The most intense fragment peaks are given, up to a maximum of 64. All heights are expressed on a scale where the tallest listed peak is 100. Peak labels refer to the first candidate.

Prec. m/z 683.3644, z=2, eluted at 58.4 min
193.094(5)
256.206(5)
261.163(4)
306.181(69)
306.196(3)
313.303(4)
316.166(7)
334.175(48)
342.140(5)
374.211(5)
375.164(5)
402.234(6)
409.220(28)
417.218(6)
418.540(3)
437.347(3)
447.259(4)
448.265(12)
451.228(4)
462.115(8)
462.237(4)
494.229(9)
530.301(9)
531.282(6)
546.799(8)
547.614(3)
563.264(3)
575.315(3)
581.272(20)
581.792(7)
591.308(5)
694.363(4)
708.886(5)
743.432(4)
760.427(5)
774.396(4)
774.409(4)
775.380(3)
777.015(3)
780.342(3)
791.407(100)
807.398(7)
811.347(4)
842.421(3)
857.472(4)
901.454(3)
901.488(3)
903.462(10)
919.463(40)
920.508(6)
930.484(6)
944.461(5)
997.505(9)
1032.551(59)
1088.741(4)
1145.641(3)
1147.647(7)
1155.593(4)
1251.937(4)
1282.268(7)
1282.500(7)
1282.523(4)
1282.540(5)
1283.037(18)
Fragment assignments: a1 (193.09), a2 (306.18), b2-H2O (316.17), b2 (334.18), y3 (409.22), b3 (447.26), y8-H2O 2+ (451.23), y5-H2O (563.26), b4 (575.32), y5 (581.27), y6 (694.36), y7 (791.41), y8-H2O (901.45), y8 (919.46), y9 (1032.55), y10 (1145.64)
Putative peptide: (cam)-YLLQPLGDFSR (confidence 80%)
Neutral mass: 1364.714 Da

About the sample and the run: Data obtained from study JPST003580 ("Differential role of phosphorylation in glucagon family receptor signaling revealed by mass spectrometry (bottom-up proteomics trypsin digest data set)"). Sample: Homo sapiens. The digestion used trypsin.